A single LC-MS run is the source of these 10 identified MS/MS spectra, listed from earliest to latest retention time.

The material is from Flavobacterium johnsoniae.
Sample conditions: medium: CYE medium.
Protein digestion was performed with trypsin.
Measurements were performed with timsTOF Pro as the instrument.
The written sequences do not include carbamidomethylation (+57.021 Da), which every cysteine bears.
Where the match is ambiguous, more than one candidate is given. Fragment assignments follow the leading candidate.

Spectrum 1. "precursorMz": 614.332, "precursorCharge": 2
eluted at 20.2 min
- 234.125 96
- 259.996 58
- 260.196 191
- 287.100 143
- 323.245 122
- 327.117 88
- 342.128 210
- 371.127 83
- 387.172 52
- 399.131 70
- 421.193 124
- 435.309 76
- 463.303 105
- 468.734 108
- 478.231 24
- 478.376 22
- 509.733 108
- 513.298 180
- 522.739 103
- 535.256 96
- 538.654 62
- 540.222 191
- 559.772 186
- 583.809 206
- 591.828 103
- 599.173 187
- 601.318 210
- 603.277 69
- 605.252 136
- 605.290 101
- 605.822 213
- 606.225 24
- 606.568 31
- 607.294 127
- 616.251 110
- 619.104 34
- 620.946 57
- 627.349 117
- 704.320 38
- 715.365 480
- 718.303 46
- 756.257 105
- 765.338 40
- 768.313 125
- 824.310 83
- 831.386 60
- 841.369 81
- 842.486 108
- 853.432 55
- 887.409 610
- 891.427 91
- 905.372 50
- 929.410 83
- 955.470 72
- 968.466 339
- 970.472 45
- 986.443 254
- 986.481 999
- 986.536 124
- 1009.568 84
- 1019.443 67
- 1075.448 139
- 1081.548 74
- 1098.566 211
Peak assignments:
260.196 y2
287.100 internal-GDN
323.245 b3-H2O
342.128 internal-PED
513.298 b5
601.318 y5
605.822 precursor-NH3(2+)
627.349 b6
715.365 y6
853.432 b8
887.409 y8
968.466 b9
986.481 y9
1081.548 b10
ID: KIVGDNPEDIK
Certainty: secure, 99%

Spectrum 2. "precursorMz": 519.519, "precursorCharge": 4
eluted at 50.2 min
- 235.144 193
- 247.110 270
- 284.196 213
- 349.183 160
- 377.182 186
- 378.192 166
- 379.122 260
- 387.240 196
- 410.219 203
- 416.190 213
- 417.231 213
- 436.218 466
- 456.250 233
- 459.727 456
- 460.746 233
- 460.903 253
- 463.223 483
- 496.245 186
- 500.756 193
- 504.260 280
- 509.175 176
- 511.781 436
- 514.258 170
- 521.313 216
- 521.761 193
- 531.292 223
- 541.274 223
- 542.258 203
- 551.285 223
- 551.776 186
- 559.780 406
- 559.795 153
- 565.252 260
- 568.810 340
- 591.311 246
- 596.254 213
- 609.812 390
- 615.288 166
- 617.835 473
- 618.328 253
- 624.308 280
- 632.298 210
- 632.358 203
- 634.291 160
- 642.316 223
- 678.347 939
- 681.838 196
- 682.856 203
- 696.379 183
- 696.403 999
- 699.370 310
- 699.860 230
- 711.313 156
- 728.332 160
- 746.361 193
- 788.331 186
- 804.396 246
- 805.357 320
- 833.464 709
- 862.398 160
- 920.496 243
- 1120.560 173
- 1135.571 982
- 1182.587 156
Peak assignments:
377.182 internal-YVN
417.231 y7(2+)
436.218 b4
460.746 y8(2+)
531.292 b5-H2O
559.780 y10-NH3(2+)
617.835 y11(2+)
678.347 b6
696.403 y6
699.370 y12(2+)
833.464 y7
920.496 y8
1135.571 y10
ID: SKGYLEYVNTSHIHDLAK
Certainty: probable, 90%

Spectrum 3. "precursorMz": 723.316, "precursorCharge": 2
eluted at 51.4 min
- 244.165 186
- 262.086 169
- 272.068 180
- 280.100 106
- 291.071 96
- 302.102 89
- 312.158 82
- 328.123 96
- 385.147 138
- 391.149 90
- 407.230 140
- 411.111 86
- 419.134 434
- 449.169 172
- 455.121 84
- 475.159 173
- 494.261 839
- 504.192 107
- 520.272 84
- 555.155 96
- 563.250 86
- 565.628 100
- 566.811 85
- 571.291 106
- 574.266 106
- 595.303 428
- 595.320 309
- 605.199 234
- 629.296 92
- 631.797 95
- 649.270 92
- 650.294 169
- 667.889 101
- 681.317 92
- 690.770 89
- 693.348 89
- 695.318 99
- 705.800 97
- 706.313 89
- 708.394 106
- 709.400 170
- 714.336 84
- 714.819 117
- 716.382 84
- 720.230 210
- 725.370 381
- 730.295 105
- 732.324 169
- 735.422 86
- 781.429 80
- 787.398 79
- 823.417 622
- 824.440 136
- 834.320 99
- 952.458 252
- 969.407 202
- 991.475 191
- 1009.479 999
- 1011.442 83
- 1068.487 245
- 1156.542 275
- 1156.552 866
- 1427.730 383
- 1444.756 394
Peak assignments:
244.165 y2
262.086 a2
272.068 b2-H2O
407.230 y3
419.134 b3-H2O
449.169 internal-FGED
494.261 y4
595.303 y5
605.199 b5-H2O
708.394 y6
720.230 b6-H2O
823.417 y7
952.458 y8
991.475 y9-H2O
1009.479 y9
1156.552 y10
ID: ECFGEDLTSYPK
Certainty: secure, 99%

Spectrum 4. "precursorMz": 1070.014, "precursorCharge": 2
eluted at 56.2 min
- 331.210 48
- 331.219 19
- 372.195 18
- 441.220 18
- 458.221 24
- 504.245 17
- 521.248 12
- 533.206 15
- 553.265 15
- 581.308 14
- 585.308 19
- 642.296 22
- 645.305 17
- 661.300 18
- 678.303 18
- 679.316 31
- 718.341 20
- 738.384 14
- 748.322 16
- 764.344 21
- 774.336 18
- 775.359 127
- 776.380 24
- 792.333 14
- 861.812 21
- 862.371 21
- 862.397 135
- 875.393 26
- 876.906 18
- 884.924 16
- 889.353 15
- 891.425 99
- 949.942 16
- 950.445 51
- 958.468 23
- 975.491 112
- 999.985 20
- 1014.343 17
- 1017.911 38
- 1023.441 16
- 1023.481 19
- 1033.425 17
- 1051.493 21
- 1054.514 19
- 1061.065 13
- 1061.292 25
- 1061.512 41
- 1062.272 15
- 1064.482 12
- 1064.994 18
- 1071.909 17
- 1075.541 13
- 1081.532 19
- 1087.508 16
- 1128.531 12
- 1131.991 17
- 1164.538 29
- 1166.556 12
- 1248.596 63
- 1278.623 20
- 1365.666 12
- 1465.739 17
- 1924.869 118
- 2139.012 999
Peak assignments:
331.210 y3
458.221 b5
678.303 b7
718.341 y7
774.336 b8-H2O
775.359 y8
862.397 y9
884.924 y17(2+)
891.425 b9
958.468 y10-NH3
975.491 y10
1033.425 b10-H2O
1061.512 precursor-NH3(2+)
1164.538 b11
1248.596 y12
2139.012 precursor
ID: AAVESGYNVCIISGGSNEGVR
Certainty: probable, 90%

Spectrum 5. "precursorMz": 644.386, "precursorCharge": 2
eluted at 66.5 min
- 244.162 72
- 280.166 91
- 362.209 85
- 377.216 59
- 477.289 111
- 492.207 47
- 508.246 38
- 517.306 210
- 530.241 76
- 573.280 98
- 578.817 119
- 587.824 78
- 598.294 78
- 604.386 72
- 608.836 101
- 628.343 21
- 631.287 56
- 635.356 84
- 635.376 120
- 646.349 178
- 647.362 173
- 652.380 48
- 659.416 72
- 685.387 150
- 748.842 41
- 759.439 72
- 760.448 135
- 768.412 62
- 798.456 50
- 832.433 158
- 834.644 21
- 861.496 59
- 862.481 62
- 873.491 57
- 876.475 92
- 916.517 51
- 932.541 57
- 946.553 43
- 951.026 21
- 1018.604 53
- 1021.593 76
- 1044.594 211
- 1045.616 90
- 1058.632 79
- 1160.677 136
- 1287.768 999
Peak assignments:
244.162 y2
377.216 b3
635.376 precursor-H2O(2+)
685.387 y6
798.456 y7
832.433 b7
1044.594 b9
1058.632 y9
ID: KTFILNDLVPK
Certainty: secure, 99%

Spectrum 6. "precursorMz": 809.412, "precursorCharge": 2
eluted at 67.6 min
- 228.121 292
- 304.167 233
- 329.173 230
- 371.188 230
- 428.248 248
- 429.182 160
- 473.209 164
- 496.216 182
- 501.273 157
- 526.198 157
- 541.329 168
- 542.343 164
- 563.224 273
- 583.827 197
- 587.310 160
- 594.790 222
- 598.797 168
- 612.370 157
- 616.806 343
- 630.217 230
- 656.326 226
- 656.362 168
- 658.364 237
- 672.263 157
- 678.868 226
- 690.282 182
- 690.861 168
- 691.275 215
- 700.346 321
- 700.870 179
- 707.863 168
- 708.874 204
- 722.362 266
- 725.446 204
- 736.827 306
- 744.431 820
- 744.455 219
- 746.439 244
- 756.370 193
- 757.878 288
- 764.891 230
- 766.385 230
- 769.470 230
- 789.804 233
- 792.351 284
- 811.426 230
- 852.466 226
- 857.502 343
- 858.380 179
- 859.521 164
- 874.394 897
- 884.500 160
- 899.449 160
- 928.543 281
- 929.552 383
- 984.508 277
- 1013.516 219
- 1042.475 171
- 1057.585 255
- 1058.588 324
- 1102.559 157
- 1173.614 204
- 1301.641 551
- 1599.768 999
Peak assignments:
304.167 a3
371.188 y4-NH3
428.248 internal-KVEA
429.182 b4-NH3
672.263 b6-H2O
690.282 b6
707.863 b13(2+)
744.431 y7
756.370 b14-NH3(2+)
764.891 b14(2+)
857.502 y8
874.394 b8
928.543 y9
1057.585 y10
1058.588 y10 isotope
1301.641 b12
ID: SMLNDEAIKVEALNA
Certainty: secure, 99%

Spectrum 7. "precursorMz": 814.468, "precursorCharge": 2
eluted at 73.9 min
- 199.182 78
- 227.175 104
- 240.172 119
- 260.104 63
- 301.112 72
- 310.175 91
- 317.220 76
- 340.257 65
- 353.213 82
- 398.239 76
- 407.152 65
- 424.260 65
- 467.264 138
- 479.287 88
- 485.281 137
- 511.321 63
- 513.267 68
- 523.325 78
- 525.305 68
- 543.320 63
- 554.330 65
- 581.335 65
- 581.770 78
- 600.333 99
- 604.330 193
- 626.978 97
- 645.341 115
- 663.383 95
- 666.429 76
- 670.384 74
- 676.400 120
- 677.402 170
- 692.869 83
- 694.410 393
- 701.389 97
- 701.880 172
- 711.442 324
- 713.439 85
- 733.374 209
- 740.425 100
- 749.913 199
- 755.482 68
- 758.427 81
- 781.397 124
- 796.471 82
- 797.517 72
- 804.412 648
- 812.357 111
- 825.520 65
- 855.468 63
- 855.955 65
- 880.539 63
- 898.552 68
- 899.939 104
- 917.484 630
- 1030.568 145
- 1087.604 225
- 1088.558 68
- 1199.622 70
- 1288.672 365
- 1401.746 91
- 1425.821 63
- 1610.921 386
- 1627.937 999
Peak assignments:
199.182 a2
227.175 b2
317.220 y3
340.257 b3
398.239 internal-NGLI
523.325 b5-H2O
581.335 b6-NH3
604.330 y6
692.869 y14-NH3(2+)
694.410 b7-NH3
701.389 y14(2+)
711.442 b7
733.374 y7
804.412 y8
917.484 y9
1030.568 y10
1087.604 y11
1288.672 y13
1401.746 y14
1627.937 precursor
ID: LLISNGLIAESEAIGK
Certainty: secure, 99%

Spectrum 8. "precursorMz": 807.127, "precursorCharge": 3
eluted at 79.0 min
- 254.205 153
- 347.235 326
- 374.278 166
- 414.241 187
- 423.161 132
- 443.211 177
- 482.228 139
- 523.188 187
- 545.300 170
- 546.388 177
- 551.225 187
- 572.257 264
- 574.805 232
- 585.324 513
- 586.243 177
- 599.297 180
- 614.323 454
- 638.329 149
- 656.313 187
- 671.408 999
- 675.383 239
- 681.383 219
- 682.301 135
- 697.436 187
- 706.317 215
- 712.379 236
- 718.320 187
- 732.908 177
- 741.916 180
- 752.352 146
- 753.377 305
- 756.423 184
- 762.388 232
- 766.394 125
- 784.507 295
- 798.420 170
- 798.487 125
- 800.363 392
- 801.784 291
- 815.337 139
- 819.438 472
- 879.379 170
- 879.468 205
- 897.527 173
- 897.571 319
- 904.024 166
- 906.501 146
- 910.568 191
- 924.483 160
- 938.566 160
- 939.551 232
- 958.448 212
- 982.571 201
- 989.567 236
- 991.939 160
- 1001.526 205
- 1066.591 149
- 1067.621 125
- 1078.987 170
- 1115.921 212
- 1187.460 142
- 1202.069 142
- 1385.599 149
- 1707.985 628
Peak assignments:
347.235 y3
443.211 b4
482.228 b5-H2O
671.408 y6
712.379 b7
732.908 y13-NH3(2+)
784.507 y7
897.571 y8
904.024 y16(2+)
938.566 b9
1707.985 y15
ID: IAEEGIVLLQNNNNILPINLSK
Certainty: probable, 90%

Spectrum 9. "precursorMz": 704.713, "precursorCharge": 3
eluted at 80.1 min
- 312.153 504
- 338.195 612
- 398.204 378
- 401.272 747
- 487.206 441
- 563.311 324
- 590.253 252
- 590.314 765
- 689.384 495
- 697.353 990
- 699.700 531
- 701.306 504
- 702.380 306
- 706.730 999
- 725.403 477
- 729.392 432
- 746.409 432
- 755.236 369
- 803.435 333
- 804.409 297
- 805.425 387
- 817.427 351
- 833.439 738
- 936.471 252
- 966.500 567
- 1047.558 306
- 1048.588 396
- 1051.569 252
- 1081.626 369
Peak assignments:
590.314 y6
689.384 y7
746.409 y8
803.435 b7
817.427 y16-NH3(2+)
833.439 y9
966.500 b8
1047.558 y11
ID: KAFDLIDYVITSGVGGESIK
Certainty: probable, 90%

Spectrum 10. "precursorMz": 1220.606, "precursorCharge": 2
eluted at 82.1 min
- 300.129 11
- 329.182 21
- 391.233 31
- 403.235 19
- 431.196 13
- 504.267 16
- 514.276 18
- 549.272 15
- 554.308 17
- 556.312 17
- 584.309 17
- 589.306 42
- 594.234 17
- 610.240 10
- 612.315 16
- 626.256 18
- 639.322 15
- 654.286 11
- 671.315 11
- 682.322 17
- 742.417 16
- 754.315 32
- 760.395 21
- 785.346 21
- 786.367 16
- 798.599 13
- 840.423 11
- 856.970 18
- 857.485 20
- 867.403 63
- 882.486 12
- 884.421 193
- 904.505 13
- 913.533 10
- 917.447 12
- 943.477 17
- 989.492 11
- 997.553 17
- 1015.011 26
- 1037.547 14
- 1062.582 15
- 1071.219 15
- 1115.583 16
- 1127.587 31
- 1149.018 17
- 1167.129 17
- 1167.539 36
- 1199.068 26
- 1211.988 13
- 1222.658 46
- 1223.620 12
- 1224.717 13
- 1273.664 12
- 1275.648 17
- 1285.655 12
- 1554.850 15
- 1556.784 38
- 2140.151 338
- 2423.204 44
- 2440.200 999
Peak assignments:
391.233 y3
554.308 y4
654.286 b5-NH3
671.315 b5
785.346 b6
867.403 b7-NH3
882.486 y8
884.421 b7
1167.539 b10
1273.664 y11
1556.784 y14
2440.200 precursor
ID: WNLQENVPGEFPFASGLYPFK
Certainty: probable, 90%